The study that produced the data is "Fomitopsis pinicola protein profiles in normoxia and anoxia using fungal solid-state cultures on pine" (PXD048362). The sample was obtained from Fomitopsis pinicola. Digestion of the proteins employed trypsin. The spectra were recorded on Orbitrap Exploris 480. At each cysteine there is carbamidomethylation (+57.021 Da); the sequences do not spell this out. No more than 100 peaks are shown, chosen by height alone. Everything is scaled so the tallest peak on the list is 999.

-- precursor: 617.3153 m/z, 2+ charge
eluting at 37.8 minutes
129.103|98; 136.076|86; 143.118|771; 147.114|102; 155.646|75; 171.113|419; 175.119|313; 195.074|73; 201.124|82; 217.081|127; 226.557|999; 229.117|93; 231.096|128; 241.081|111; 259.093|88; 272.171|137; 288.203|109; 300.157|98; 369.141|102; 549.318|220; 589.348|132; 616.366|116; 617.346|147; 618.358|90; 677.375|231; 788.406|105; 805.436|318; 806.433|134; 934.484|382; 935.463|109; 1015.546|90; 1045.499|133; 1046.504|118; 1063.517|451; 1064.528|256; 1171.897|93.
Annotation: [(175.12, "y1 +R"), (288.20, "y2 +L"), (549.32, "y4 +FN"), (677.38, "y5 +Q"), (805.44, "y6 +Q"), (934.48, "y7 +E"), (1063.52, "y8 +E"), (171.11, "b2 +AV"), (300.16, "b3 +E"), (788.41, "y6-NH3"), (1045.50, "y8-H2O"), (143.12, "a2"), (201.12, "internal VE-CO"), (229.12, "internal VE"), (231.10, "internal EE-CO"), (241.08, "internal EE-H2O"), (259.09, "internal EE"), (806.43, "y6 isotope"), (1046.50, "y8-H2O isotope"), (1064.53, "y8 isotope")]
First choice: AVEEQQFNLR (high, 99%)
Modified residues: none
Elemental formula: C53H84N16O18
Theoretical neutral mass: 1232.6149 Da
Mass error: +0.9 ppm
Share of listed intensity explained: 64%
Observed mass: 1232.616 Da
Stretches of unproven order: A1-V2, F7-N8